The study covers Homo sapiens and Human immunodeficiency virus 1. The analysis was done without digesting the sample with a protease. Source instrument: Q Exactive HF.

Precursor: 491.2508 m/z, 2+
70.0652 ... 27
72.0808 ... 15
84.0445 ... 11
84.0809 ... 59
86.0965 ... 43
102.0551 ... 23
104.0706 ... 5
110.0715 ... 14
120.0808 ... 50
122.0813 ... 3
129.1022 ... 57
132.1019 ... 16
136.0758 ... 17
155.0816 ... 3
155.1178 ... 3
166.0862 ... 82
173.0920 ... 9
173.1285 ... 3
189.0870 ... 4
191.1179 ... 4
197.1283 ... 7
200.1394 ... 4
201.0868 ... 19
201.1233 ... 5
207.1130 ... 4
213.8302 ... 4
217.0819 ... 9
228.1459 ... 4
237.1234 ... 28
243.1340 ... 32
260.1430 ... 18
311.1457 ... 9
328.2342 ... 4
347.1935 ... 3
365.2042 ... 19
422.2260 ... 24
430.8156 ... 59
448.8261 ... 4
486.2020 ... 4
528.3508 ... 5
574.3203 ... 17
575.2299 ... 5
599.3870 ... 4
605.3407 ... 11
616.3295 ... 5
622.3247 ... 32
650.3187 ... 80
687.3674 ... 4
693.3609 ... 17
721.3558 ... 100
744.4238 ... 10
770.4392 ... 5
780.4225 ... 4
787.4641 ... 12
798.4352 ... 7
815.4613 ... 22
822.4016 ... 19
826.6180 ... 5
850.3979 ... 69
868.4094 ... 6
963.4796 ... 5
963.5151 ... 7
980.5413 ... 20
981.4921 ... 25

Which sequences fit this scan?
RAHGPMAEL (prob. 0.99)

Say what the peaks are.
70.07 [immonium P]; 84.04 [immonium E-H2O]; 86.10 [immonium L/I]; 102.06 [immonium E]; 110.07 [immonium H]; 132.10 [y1]; 228.15 [b2]; 243.13 [y2-H2O]; 260.14 [b5++]; 347.19 [b3-H2O]; 365.20 [b3]; 422.23 [b4]; 622.32 [a6]; 650.32 [b6]; 693.36 [a7]; 721.36 [b7]; 822.40 [a8]; 850.40 [b8]; 981.49 [parent]
Likely co-fragmented peptide: KAKSLSEAF [z=2] - 166.09 [y1]; 200.14 [b2]; 237.12 [y2]; 328.23 [b3]; 528.35 [b5]; 744.42 [b7]; 815.46 [b8]